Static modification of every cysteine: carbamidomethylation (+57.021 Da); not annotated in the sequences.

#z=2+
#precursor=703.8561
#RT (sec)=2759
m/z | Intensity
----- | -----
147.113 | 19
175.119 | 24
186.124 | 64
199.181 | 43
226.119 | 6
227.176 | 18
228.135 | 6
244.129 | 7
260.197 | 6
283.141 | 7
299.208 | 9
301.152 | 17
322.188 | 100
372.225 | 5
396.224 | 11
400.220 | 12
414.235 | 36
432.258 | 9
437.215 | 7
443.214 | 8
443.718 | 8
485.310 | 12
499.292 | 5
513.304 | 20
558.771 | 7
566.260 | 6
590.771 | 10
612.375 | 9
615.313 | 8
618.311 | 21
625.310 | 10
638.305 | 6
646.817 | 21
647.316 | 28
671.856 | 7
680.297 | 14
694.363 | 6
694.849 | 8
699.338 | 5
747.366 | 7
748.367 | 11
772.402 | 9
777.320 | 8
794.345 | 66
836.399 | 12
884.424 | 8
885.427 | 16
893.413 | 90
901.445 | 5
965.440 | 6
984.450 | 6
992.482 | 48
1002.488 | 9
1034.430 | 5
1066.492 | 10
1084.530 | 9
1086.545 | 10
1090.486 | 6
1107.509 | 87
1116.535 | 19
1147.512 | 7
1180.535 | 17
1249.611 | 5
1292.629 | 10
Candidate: ILNTEHEM(ox)YLK
Posterior probability: 99%
Elemental formula: C62H99N15O20S
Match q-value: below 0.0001
Neutral mass: 1405.698 Da
Peak assignments: 147.113 [y1] | 199.181 [a2] | 227.176 [b2] | 260.197 [y2] | 558.771 [y9-CH4SO^2+] | 590.771 [y9^2+] | 615.313 [y10-CH4SO^2+] | 638.305 [y10-H2O^2+] | 647.316 [y10^2+] | 671.856 [prec-CH4SO^2+] | 694.849 [prec-H2O^2+] | 699.338 [y5] | 772.402 [y6-CH4SO] | 836.399 [y6] | 901.445 [y7-CH4SO] | 965.440 [y7] | 984.450 [b8] | 1002.488 [y8-CH4SO] | 1066.492 [y8] | 1116.535 [y9-CH4SO] | 1147.512 [b9] | 1180.535 [y9]
Probably co-isolated: IGKDVVNNEDFR (2+, m/z 703.36): 175.119 [y1] | 299.208 [b3] | 322.188 [y2] | 414.235 [b4] | 437.215 [y3] | 513.304 [b5] | 566.260 [y4] | 612.375 [b6] | 680.297 [y5] | 794.345 [y6] | 893.413 [y7] | 992.482 [y8] | 1084.530 [b10] | 1107.509 [y9] | 1292.629 [y11]

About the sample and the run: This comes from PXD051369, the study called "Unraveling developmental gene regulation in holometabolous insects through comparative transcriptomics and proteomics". The sample was obtained from Bombyx mori. Conditions of this sample: material: whole animal; time: pupa, day 3 post-pupation; stage: pupa. Protease: trypsin. Instrument: Orbitrap Exploris 480; fragmentation: HCD.